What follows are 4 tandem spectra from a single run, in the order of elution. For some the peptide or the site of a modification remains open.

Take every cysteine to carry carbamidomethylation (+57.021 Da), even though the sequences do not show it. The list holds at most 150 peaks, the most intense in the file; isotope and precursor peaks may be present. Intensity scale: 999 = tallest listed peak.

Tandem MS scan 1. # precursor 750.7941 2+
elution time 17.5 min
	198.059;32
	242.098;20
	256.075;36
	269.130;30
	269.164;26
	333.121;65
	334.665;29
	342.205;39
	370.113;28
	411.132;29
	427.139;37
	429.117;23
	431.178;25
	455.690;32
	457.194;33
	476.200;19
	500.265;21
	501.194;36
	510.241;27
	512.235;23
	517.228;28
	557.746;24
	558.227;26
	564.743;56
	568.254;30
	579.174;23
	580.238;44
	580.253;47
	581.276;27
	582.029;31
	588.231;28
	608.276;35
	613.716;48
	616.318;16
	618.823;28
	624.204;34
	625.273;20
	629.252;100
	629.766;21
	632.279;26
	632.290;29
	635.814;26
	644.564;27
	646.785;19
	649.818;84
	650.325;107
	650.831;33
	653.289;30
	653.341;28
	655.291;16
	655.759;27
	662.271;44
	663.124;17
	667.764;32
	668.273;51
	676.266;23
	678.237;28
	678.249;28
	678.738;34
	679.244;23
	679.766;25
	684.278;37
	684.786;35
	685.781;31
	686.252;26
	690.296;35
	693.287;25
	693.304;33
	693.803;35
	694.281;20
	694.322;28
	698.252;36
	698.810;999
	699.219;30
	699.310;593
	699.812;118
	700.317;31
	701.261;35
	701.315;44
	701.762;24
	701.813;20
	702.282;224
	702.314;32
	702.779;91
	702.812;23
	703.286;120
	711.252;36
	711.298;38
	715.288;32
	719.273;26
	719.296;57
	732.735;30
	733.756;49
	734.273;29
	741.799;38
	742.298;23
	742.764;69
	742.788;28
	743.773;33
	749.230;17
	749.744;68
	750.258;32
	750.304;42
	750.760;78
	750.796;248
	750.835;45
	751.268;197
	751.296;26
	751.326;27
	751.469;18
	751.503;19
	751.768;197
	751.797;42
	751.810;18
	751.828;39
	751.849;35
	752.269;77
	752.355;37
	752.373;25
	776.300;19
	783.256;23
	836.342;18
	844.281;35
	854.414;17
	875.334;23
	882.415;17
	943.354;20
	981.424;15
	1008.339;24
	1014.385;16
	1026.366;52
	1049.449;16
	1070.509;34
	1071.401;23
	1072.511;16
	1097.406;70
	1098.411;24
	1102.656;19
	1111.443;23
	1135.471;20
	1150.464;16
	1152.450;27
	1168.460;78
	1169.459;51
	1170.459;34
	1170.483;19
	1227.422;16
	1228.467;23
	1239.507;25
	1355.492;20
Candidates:
#1 NM[Oxidation]APGAVCSPGES[Phospho]K (60%)
#2 NM[Oxidation]APGAVCS[Phospho]PGESK (30%)
Localization is not certain.
Fragment annotation, taking the likeliest candidate:
- y_11, 1168.46
- b_3, 333.12
- y_11 iso1, 1169.46
- parent-H2O++, 741.80
- y_7, 844.28
- y_11 iso2, 1170.46
- b_6, 558.23
- y_12, 1239.51
- parent-H2O++ iso1, 742.30
- y_10, 1071.40
- y_8, 943.35
- y_9, 1014.39
- y_11-H2O, 1150.46

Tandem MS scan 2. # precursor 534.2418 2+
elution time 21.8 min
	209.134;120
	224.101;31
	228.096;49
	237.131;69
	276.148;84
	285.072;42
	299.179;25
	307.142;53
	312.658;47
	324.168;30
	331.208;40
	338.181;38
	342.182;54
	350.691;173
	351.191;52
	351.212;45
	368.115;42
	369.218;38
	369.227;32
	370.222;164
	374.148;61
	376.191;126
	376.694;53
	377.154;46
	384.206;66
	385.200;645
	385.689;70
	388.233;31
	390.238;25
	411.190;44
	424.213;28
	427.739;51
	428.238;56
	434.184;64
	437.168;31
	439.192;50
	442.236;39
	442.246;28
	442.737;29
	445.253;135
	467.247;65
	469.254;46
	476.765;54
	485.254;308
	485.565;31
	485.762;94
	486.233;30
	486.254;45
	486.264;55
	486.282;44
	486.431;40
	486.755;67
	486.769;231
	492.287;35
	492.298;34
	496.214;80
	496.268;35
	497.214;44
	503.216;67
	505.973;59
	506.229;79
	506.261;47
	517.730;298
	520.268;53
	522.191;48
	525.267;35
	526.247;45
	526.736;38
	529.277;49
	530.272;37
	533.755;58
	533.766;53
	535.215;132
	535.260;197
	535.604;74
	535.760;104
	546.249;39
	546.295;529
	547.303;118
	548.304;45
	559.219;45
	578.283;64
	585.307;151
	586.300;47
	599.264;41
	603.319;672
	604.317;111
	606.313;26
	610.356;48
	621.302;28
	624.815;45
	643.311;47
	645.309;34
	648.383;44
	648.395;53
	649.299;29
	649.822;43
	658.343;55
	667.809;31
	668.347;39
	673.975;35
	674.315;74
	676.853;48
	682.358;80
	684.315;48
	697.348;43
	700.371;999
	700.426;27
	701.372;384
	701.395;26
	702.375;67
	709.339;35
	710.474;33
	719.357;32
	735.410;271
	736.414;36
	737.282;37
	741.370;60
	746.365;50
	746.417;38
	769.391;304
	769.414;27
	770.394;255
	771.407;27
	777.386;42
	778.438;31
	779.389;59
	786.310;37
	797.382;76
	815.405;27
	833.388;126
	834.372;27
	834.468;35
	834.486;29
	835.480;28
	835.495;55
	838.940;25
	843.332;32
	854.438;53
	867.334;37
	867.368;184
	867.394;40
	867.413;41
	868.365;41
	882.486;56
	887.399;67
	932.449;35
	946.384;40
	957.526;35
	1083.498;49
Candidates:
#1 SLS[Phospho]PGTGGGVR (99%)
Modifications: phosphorylation on S3; Calculated monoisotopic mass: 1066.4808 Da; Precursor error: -11.0 ppm
Fragment annotation:
- y_8, 700.37
- y_7, 603.32
- y_9-H3PO4++, 385.20
- y_6, 546.30
- y_8 iso1, 701.37
- parent-H3PO4++, 485.25
- y_9-H3PO4, 769.39
- y_9-H3PO4 iso1, 770.39
- y_9, 867.37
- y_8++, 350.69
- y_7-H2O, 585.31
- y_5, 445.25
- y_6 iso1, 547.30
- y_8-H2O, 682.36
- y_8 iso2, 702.38
- y_9++, 434.18
- y_10-H3PO4, 882.49
- y_8-NH3++, 342.18
- y_8++ iso1, 351.19
- y_6-NH3, 529.28
- b_5, 522.19
- y_7-NH3, 586.30
- y_6 iso2, 548.30
- b_3, 368.12
- y_9 iso1, 868.37
- y_3, 331.21
- b_8, 737.28
- b_6-H3PO4, 525.27
- y_4, 388.23
- b_5-H3PO4, 424.21

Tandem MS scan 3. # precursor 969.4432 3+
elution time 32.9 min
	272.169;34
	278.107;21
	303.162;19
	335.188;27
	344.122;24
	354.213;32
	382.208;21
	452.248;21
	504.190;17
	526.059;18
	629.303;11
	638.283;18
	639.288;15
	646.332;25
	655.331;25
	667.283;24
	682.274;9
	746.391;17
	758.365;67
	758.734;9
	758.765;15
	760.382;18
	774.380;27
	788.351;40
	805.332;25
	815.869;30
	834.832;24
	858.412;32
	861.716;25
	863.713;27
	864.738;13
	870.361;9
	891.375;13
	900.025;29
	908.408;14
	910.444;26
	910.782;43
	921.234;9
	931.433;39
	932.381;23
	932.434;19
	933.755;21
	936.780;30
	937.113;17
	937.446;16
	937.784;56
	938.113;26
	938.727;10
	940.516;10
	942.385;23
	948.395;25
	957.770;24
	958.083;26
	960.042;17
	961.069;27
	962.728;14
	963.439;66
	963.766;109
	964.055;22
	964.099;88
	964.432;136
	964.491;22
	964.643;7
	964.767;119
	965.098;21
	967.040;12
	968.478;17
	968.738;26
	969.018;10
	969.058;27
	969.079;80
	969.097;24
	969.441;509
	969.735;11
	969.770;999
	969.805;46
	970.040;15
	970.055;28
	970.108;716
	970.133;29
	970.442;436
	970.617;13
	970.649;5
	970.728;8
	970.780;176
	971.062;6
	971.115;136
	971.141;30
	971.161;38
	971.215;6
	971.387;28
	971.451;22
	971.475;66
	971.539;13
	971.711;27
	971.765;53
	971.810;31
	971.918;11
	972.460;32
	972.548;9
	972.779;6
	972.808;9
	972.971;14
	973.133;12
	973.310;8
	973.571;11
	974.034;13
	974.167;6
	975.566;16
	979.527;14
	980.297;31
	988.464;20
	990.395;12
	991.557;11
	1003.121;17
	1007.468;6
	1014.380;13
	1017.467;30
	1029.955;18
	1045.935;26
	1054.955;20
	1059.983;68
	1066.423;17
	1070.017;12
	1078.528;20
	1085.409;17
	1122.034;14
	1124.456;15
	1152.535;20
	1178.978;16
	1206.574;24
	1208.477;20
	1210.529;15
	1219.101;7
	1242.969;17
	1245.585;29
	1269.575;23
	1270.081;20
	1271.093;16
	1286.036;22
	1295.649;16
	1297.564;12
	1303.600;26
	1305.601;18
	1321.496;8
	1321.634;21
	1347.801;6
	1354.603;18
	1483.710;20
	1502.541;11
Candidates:
#1 QATVSWDSGGSDEAPPKPSRPGY[Phospho]PSPR (65%)
#2 QATVSWDSGGSDEAPPKPSRPGYPS[Phospho]PR (25%)
Localization is not certain.
Fragment annotation, taking the likeliest candidate:
- parent+++ iso1, 969.77
- parent+++, 969.44
- parent-H2O+++ iso3, 964.43
- parent-H2O+++ iso1, 963.77
- parent-H2O+++ iso2, 964.10
- y_20++, 1059.98
- y_13++, 758.37
- parent-H2O+++, 963.44
- b_7, 788.35
- y_2, 272.17
- y_15++, 858.41
- parent-H3PO4+++, 936.78
- b_4-H2O, 382.21
- y_11, 1321.63
- parent-H3PO4+++ iso1, 937.11
- parent-H3PO4+++ iso2, 937.45
- y_22++, 1210.53
- y_19-H2O++, 1007.47

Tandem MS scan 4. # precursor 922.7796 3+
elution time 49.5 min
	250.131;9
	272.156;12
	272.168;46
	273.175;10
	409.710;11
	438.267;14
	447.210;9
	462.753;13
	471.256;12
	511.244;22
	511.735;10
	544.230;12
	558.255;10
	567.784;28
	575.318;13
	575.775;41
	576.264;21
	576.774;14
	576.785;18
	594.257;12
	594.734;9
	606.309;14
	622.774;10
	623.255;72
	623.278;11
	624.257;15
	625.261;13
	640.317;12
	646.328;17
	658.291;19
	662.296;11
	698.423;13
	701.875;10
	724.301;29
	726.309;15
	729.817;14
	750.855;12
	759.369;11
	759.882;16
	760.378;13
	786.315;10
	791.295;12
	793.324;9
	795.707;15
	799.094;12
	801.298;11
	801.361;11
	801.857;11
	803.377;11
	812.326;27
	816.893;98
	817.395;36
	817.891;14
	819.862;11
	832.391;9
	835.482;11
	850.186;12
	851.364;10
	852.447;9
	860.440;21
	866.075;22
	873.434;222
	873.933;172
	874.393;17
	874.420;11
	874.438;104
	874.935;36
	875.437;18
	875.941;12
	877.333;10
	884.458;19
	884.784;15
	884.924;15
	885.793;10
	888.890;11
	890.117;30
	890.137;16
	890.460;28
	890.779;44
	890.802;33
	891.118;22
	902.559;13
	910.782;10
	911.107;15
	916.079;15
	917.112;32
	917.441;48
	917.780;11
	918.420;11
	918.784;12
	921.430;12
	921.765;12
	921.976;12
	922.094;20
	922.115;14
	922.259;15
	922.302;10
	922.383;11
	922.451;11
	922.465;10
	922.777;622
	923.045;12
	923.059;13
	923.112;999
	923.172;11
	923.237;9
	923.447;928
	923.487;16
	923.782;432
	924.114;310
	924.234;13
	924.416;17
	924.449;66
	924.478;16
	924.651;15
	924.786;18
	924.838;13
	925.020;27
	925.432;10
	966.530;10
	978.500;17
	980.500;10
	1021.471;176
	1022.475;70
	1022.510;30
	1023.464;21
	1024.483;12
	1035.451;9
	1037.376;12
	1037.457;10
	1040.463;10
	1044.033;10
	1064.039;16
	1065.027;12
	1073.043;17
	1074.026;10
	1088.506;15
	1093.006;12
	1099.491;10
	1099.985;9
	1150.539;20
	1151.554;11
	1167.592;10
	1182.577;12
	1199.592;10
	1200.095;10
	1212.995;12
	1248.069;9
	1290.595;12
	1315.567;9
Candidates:
#1 LGTLAQLHASHCLDDLPLSTPSS[Phospho]PR (80%)
#2 LGTLAQLHASHCLDDLPLSTPS[Phospho]SPR (5%)
Localization is not certain.
Fragment annotation, taking the likeliest candidate:
- parent+++ iso1, 923.11
- parent+++ iso2, 923.45
- parent+++, 922.78
- parent+++ iso3, 923.78
- b_16++, 873.43
- y_9, 1021.47
- b_16++ iso1, 873.93
- b_16++ iso2, 874.44
- b_15++, 816.89
- y_5, 623.26
- y_9 iso1, 1022.48
- parent-NH3+++ iso1, 917.44
- y_2, 272.17
- b_15++ iso1, 817.40
- b_16++ iso3, 874.94
- parent-NH3+++, 917.11
- parent-H3PO4+++, 890.12
- y_6, 724.30
- y_10++, 567.78
- y_9++, 511.24
- y_23+++, 866.08
- b_18++, 978.50
- y_8, 924.42
- b_20-NH3++, 1064.04
- y_5 iso1, 624.26
- b_5-H2O, 438.27
- b_15++ iso2, 817.89
- b_3, 272.16
- b_14-NH3++, 750.86
- b_14++, 759.37
- parent-NH3+++ iso2, 917.78
- b_13++, 701.88
- y_22+++, 832.39
- y_7-H2O, 793.32
- b_23++, 1248.07
- y_18++, 1035.45

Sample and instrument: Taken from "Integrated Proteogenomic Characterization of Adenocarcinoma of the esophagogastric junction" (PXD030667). Material from Homo sapiens was analysed. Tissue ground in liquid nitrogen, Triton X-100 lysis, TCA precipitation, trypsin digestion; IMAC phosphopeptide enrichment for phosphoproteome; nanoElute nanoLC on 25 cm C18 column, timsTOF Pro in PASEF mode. Digestion was done with trypsin.